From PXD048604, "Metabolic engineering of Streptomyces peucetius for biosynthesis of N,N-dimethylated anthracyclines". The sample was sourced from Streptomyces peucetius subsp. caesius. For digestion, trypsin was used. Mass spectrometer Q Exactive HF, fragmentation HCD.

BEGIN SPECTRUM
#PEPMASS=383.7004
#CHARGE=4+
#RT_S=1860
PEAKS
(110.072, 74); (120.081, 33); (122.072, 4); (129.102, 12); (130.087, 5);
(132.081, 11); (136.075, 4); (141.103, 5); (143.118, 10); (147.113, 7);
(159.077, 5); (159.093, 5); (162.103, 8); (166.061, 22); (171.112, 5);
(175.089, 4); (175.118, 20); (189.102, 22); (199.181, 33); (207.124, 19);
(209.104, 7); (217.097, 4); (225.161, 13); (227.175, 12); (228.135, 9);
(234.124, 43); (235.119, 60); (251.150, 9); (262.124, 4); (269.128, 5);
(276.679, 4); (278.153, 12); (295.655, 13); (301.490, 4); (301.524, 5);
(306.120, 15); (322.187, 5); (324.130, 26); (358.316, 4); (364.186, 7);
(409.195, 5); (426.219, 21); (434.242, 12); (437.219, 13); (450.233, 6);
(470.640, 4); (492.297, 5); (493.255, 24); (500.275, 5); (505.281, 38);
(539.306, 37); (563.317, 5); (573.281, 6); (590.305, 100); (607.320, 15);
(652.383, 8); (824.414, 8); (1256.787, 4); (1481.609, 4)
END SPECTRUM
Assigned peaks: 590.305 = y5; 110.072 = imm H; 120.081 = imm F; 324.130 = internal HAD; 493.255 = y4; 175.118 = y1; 295.655 = y5++; 824.414 = y7; 364.186 = y6++; 573.281 = y5-NH3; 322.187 = y2; 159.077 = b2
Sequence: TGLLHADPHPGNFR 99%
Modified residues: none
Elemental formula: C68H102N22O19
Error: +2.2 ppm
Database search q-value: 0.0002
Organism: Streptomyces peucetius
Neutral mass: 1530.772 Da